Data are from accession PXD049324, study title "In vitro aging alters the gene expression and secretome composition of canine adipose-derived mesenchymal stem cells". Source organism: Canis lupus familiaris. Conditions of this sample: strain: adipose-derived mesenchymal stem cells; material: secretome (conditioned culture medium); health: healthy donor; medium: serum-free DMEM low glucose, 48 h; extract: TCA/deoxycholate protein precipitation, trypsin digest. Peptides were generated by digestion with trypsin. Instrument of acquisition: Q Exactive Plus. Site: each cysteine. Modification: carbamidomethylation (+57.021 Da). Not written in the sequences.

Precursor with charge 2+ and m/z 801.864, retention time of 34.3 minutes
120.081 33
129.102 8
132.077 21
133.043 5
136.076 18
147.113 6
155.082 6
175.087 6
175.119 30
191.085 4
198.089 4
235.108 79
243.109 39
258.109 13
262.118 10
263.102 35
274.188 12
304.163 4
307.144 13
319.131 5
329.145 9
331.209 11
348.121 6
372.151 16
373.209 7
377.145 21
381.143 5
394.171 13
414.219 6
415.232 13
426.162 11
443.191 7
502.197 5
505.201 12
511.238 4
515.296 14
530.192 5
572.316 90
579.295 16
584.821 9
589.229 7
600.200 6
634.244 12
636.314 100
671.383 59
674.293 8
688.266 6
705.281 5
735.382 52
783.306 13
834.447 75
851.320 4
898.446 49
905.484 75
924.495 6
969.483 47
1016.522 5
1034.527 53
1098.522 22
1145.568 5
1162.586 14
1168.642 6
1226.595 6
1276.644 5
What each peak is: y1 = 175.119, y2 = 274.188, y5 = 579.295, y6 = 636.314, y7 = 735.382, y8 = 898.446, y9 = 969.483, y10 = 1098.522, y11 = 1226.595, b2 = 263.102, b3 = 377.145, b4 = 505.201, b5 = 634.244, b6 = 705.281, y5-CH4SO = 515.296, y6-CH4SO = 572.316, y7-CH4SO = 671.383, y8-CH4SO = 834.447, y9-CH4SO = 905.484, y10-CH4SO = 1034.527, y11-CH4SO = 1162.586, b7-NH3 = 851.320, a2 = 235.108, internal NQ = 243.109, internal QE = 258.109, internal FN = 262.118, internal QEA = 329.145, internal NQE = 372.151, internal NQEA = 443.191, immonium F = 120.081, immonium Y = 136.076
Peptide: DFNQEAYVGGTM(+15.99)VR, probability 99%
Modifications: oxidation on M12
Monoisotopic mass: 1601.7144 Da
Observed mass: 1601.713 Da
Stretches of unproven order: D1-F2, G10-M12